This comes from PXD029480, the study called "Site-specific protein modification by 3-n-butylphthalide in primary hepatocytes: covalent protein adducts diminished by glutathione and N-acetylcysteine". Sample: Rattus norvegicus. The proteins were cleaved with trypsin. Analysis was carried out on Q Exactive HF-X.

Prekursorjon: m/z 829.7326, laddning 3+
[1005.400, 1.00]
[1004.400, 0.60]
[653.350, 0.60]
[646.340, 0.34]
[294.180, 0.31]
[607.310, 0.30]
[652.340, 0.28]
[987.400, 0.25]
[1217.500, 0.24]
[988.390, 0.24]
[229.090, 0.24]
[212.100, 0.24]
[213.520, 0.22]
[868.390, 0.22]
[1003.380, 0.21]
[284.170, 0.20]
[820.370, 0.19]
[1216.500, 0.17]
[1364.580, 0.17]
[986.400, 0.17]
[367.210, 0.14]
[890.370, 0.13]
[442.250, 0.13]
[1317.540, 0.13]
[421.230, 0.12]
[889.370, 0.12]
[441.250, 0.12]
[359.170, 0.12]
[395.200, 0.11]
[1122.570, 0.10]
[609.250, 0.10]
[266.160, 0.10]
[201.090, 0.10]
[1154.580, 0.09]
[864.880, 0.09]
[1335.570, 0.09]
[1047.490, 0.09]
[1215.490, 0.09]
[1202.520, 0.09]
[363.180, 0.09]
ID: LSGHSEFEAGNVHTDFIPQHHK
Est. probability: 90%
Mods: none | Formula: C110H159N33O34 | Precursor mass error: +1.3 ppm | Backbone bonds with an ion: 6 of 21 | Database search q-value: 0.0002 | Source protein: Methylcrotonoyl-CoA carboxylase subunit alpha, mitochondrial (Mccc1, Q5I0C3) | Residues: 469-490 | Order taken from the database: L1-H4, S5-H13, T14-F16, P18-Q19, H21-K22
Peaks accounted for: 266.160 y2-H2O | 284.170 y2 | 367.210 a4 | 395.200 b4 | 421.230 y3 | 646.340 y5 | 864.880 b16^2+ | 1122.570 y9